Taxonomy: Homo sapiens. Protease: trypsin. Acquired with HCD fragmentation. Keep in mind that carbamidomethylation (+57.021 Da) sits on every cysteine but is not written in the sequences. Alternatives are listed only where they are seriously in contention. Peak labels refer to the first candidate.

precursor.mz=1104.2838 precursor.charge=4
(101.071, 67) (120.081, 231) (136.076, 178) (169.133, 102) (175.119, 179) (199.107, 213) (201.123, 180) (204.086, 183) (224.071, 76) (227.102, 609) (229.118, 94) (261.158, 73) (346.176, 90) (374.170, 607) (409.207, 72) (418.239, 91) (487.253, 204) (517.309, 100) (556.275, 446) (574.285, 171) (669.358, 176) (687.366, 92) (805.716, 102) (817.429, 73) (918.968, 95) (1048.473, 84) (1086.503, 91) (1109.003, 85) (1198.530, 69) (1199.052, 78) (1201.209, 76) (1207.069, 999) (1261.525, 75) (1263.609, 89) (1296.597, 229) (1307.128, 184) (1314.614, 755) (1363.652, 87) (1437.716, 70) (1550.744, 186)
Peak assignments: Q immonium = 101.07 | F immonium = 120.08 | y(1) = 175.12 | int(PE-28) = 199.11 | a(2) = 201.12 | int(PE) = 227.10 | b(2) = 229.12 | int(FI) = 261.16 | int(PEF) = 374.17 | y(3) = 418.24 | int(PEFI) = 487.25 | y(4) = 517.31 | int(PEFIS) = 574.29 | int(PEFISL) = 687.37 | y(6) = 817.43 | y(19)^2 = 1109.00 | y(21)^2 = 1207.07 | y(22)^2 = 1263.61 | b(12)-18 = 1296.60 | y(23)^2 = 1307.13 | b(12) = 1314.61
Likeliest peptide: DLDQDGDKQLSVPEFISLPVGTVENQQGQDIDDNWVKDR as its M+1 isotope
How sure: fairly confident, 90%
Elemental formula: C189H294N52O70 | Matched intensity: 70% | Bonds covered: 10 of 38 | Species: Homo sapiens